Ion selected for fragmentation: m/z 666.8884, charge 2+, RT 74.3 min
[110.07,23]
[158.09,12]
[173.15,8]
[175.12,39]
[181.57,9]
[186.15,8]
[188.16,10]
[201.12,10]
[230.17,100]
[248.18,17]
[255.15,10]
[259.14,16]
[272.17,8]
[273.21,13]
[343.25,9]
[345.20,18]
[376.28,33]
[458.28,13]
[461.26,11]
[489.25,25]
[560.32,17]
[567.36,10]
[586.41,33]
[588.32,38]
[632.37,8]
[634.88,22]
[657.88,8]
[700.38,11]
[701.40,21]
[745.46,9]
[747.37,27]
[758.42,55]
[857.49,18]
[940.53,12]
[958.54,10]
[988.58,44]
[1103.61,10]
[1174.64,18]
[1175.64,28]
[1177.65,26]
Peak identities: 175.12 = y1 +R, 632.37 = y6, 745.46 = y7 +L, 988.58 = y10 +GSV, 345.20 = b1 +[+229.1629]-D, 489.25 = b3 +GS, 588.32 = b4 +V, 701.40 = b5 +L, 758.42 = b6 +G, 857.49 = b7 +V, 958.54 = b8 +T, 158.09 = y1-17, 259.14 = y2-17, 940.53 = b8-18, 461.26 = a3, 560.32 = a4, 657.88 = p-18(2+), 201.12 = internal-VT, 230.17 = intact tag
Call: [+229.1629]-DGSVLGVTVTR (prob. 0.99)
Modified residues: a TMT 6/10/11-plex tag on the N-terminus; Elemental formula: C54[13C]4H102N15[15N]O19; Share of listed intensity explained: 58%; Bonds covered: 8 of 10; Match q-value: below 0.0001; From protein: Disco interacting protein 2 homolog C (Dip2c, E9PWR4); Species: Mus musculus; Order not shown by the fragments: G2-S3, V9-T10

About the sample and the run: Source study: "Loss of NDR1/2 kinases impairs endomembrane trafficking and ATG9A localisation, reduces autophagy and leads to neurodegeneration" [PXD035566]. Taxonomy: Mus musculus. Experimental condition: strain: C57BL/6J background; material: hippocampus; time: postnatal day 20; extract: total proteome (phospho-enrichment flow-through), high-pH reversed-phase fraction; tmt mix: 5 control and 5 Ndr1/2 double knockout hippocampi; fraction: high-pH fraction 4. The peptides result from digestion with trypsin. These are HCD spectra acquired on Orbitrap Eclipse.